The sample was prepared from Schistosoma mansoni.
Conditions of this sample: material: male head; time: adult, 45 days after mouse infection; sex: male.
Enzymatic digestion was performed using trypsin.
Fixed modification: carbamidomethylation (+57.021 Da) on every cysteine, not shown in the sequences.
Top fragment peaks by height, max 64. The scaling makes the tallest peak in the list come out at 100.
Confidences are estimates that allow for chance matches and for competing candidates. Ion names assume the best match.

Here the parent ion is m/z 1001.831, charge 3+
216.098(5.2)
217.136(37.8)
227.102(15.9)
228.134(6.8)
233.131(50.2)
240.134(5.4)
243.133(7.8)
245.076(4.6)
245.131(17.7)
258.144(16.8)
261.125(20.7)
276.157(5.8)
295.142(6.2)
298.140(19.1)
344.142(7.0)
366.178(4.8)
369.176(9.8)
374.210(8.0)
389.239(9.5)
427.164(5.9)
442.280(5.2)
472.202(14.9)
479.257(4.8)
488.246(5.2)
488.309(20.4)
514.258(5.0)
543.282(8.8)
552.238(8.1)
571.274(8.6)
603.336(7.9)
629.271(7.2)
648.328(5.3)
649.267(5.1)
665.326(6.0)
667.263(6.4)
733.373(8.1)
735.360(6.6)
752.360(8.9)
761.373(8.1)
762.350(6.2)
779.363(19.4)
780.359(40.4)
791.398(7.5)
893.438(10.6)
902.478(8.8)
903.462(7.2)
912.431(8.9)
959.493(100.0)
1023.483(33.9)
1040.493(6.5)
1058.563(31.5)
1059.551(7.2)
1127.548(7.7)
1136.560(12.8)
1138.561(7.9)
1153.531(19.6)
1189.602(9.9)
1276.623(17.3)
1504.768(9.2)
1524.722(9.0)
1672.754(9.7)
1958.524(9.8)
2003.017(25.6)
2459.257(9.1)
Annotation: 959.493 is y9, 217.136 is a2, 1023.483 is b9, 1058.563 is y10, 488.309 is y4, 298.140 is PEA internal, 245.131 is b2, 258.144 is y2-H2O, 1136.560 is b10, 369.176 is PEAA internal, 389.239 is y3, 1504.768 is b14, 902.478 is y8, 603.336 is y5, 1127.548 is b21-H2O²⁺, 1059.551 is y19²⁺, 344.142 is EDV internal, 228.134 is GGI internal, 276.157 is y2, 366.178 is LDH internal, 479.257 is LDHI internal
Interpretation: MIINGELDHIPEAAFFM[+15.9949]VGGIEDVLEK [0.80] / M[+15.9949]IINGELDHIPEAAFFMVGGIEDVLEK [0.10]
From protein: ATP synthase subunit beta (A0A3Q0KEM2)
Protein positions: 482-508
Species: Schistosoma mansoni
Precursor neutral mass: 3002.471 Da